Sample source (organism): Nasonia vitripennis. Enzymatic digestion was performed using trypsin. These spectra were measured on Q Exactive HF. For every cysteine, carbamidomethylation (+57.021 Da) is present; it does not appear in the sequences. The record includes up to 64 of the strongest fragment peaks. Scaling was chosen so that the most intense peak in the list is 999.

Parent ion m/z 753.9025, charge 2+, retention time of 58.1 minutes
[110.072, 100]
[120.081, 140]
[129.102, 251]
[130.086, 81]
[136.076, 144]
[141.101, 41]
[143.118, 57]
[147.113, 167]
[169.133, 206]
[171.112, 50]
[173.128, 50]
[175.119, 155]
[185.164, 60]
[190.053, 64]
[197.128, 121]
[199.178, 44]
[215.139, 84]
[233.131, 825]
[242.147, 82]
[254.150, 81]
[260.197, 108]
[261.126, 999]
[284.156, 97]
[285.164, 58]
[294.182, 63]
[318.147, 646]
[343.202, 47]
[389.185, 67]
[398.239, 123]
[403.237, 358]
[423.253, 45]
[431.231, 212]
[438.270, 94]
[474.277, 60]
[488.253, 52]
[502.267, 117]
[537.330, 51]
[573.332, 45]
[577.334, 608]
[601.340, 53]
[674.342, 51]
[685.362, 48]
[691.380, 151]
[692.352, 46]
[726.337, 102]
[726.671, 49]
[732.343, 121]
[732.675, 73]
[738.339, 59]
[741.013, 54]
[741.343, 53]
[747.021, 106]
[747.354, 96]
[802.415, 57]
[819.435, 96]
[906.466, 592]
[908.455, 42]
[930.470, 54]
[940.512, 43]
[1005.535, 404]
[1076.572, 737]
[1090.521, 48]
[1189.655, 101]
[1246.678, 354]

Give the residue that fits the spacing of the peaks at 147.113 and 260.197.
The observed gap, 113.084, agrees with the residue mass of leucine or isoleucine (L/I), 113.084.

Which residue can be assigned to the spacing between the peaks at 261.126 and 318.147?
The gap comes to 57.021. The residue that fits is glycine (G), residue mass 57.021.

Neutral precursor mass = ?
1505.790 Da, from (m/z − 1.00728) × 2.

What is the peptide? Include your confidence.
{"M(ox)LGIAVSQNPGYLK": "99%"}

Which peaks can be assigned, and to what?
147.113 y1, 260.197 y2, 577.334 y5, 691.380 y6, 819.435 y7, 906.466 y8, 1005.535 y9, 1076.572 y10, 1189.655 y11, 1246.678 y12, 261.126 b2, 318.147 b3, 431.231 b4, 502.267 b5, 601.340 b6, 930.470 b9, 129.102 y1-H2O, 130.086 y1-NH3, 802.415 y7-NH3, 197.128 b2-CH4SO, 254.150 b3-CH4SO, 438.270 b5-CH4SO, 233.131 a2, 403.237 a4, 474.277 a5, 143.118 internal LG-CO, 171.112 internal LG, 136.076 Y immonium

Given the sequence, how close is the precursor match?
The deviation from the calculated m/z of 753.9029 is -0.5 ppm.

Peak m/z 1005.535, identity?
That's y9 at m/z 1005.535, in other words the last 9 residues (VSQNPGYLK), charge 1+.

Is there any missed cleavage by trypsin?
Zero missed sites.